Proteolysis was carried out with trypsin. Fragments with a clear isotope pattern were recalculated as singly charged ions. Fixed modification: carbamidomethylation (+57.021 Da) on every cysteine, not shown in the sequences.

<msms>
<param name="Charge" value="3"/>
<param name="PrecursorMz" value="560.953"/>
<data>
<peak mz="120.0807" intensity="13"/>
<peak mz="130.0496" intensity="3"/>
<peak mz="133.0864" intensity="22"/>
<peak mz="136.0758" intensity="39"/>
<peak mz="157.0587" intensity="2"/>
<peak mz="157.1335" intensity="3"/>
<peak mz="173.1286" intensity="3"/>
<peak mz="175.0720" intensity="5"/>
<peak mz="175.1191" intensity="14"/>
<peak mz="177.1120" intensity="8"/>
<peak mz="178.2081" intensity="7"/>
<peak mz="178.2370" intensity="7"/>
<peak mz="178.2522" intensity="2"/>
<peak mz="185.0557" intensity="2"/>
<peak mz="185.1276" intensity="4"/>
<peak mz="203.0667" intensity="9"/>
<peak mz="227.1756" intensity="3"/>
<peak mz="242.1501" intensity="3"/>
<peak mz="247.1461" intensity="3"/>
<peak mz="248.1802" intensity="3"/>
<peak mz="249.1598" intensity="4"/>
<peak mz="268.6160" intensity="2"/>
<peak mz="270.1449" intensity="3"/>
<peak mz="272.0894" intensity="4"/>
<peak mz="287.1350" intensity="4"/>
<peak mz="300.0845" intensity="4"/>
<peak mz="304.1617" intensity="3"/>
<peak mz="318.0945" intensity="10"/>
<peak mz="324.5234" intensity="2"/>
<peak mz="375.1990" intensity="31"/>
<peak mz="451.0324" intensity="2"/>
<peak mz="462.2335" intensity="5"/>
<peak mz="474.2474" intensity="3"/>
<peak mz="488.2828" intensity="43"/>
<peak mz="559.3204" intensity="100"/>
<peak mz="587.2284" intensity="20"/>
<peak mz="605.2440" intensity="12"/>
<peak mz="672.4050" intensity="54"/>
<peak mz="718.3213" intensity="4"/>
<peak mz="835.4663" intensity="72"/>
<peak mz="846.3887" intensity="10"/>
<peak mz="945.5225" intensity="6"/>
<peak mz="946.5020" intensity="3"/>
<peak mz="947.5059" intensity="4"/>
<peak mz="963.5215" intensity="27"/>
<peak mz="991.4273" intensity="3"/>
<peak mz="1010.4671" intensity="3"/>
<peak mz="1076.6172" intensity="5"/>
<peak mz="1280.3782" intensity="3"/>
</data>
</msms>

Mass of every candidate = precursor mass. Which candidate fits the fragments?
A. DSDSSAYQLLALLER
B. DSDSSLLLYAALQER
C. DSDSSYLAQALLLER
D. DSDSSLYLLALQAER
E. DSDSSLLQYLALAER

Candidate E. Ion matches (b and y): 4 for A, 8 for B, 4 for C, 7 for D and 14 for E.

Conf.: 99%
Interpreted peaks: 175.1191 y1, 304.1617 y2, 375.1990 y3, 488.2828 y4, 559.3204 y5, 672.4050 y6, 835.4663 y7, 963.5215 y8, 1076.6172 y9, 203.0667 b2, 318.0945 b3, 605.2440 b6, 718.3213 b7, 846.3887 b8, 287.1350 y2-NH3, 945.5225 y8-H2O, 946.5020 y8-NH3, 185.0557 b2-H2O, 300.0845 b3-H2O, 587.2284 b6-H2O, 991.4273 b9-H2O, 175.0720 a2, 157.1335 internal-LA-CO, 185.1276 internal-LA, 227.1756 internal-LL, 242.1501 internal-LQ, 136.0758 imm Y